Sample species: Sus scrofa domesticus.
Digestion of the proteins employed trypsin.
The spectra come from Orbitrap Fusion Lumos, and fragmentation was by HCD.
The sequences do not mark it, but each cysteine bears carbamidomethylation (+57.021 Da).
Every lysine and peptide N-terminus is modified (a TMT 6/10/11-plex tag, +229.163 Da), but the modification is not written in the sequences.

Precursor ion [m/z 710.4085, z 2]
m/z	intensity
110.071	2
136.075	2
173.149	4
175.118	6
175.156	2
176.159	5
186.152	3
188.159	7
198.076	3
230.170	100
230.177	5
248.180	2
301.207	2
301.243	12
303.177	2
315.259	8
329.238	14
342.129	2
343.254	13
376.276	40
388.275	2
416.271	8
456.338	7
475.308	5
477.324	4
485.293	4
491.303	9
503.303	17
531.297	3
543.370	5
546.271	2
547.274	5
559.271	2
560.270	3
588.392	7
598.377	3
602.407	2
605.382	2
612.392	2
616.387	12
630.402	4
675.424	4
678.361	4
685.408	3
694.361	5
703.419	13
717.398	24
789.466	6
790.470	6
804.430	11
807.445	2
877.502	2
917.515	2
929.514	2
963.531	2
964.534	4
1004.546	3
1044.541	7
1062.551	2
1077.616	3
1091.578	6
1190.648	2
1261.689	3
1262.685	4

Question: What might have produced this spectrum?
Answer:
1. VSSLSPEDK (confidence 0.99)

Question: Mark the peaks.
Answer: {"whole tag": 230.170, "a1": 301.243, "b1": 329.238, "internal PED": 342.129, "y1": 376.276, "a2": 388.275, "b2": 416.271, "a3": 475.308, "b3-H2O": 485.293, "y2": 491.303, "b3": 503.303, "a4": 588.392, "b4-H2O": 598.377, "b4": 616.387, "a5": 675.424, "b5-H2O": 685.408, "b5": 703.419, "y4": 717.398, "y5": 804.430, "y6": 917.515, "b7": 929.514, "y7": 1004.546, "b8": 1044.541, "y8": 1091.578}
Probable second peptide in the scan: LLSSPSQTK, charge 2, m/z 709.94; its peaks: b2 456.338, y2 477.324, b3 543.370, y3 605.382, b4 630.402, y5 789.466, y7 963.531